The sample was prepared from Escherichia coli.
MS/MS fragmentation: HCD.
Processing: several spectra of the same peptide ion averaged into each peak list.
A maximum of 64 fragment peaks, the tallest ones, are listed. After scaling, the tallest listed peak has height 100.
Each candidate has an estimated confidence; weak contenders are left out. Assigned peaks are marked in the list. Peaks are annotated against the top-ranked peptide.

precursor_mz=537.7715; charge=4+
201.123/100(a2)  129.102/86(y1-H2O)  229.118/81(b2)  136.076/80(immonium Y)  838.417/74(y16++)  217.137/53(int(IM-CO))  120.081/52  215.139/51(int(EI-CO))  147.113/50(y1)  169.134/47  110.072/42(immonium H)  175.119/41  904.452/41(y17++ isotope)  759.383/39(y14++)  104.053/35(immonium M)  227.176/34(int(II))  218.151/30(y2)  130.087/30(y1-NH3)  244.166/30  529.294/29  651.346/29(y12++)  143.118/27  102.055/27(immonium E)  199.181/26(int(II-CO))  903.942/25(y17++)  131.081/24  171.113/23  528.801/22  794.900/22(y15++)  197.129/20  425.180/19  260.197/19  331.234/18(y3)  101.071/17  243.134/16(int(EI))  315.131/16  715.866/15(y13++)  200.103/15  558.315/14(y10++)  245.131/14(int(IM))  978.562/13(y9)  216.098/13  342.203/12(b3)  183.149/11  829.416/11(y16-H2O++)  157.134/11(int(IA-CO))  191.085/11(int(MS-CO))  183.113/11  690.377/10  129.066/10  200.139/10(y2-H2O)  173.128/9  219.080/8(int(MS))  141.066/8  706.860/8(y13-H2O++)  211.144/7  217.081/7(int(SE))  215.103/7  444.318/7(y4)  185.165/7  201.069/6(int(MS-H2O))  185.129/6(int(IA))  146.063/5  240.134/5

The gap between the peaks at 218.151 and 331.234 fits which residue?
gap=113.083; residue=leucine or isoleucine (L/I); residue mass=113.084

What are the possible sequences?
VEIMSASEGEHGGYKEIIAK (confidence 0.99)

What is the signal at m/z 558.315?
m/z 558.315 = y10++; the last 10 residues (HGGYKEIIAK), charge 2+.

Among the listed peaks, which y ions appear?
y1, y2, y3, y4, y9, y10, y12, y13, y14, y15, y16 and y17.

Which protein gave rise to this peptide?
Peptide chain release factor RF1 (prfA, P0A7I0), residues 146 to 165.

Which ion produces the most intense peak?
m/z 201.123, ion a2, the first 2 residues (VE), charge 1+, minus CO.